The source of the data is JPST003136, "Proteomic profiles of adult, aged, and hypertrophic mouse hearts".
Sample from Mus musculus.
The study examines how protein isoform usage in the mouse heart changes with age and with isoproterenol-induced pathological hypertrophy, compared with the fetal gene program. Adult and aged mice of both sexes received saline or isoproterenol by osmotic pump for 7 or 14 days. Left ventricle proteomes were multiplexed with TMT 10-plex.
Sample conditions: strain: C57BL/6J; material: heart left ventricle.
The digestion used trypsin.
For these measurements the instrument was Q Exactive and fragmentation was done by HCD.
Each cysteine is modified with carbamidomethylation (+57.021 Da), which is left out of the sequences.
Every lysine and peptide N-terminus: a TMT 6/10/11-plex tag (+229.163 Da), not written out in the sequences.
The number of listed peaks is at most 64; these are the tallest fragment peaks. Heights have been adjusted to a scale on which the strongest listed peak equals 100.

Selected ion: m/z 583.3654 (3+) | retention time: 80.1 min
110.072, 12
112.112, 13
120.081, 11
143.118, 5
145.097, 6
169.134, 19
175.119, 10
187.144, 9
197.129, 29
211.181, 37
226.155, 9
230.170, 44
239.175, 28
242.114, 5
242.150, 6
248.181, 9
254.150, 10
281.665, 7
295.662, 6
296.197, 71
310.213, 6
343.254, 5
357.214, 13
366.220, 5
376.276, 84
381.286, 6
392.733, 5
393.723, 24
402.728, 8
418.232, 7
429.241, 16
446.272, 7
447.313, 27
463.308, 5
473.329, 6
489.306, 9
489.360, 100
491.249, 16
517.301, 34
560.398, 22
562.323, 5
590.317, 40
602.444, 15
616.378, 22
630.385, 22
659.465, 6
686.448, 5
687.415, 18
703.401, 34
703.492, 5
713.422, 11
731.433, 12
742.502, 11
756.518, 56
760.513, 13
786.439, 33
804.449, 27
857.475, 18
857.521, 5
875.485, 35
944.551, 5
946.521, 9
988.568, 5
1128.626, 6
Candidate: CTVLTALGTILK (confidence 99%)
PTMs: only the fixed ones
Elemental formula: C73[13C]8H144N16[15N]2O21S
Precursor error: +3.5 ppm
Intensity explained: 43%
Source protein: Myoglobin (Mb, P04247)
Species: Mus musculus
Measured neutral mass: 1747.074 Da
Specificity: one end was not made by the enzyme
Annotation:
376.276,y1
489.360,y2
602.444,y3
703.492,y4
760.513,y5
491.249,b2
590.317,b3
703.401,b4
804.449,b5
875.485,b6
988.568,b7
742.502,y5-H2O
786.439,b5-H2O
857.475,b6-H2O
1128.626,b9-H2O
562.323,a3
242.150,internal-ALG
230.170,intact tag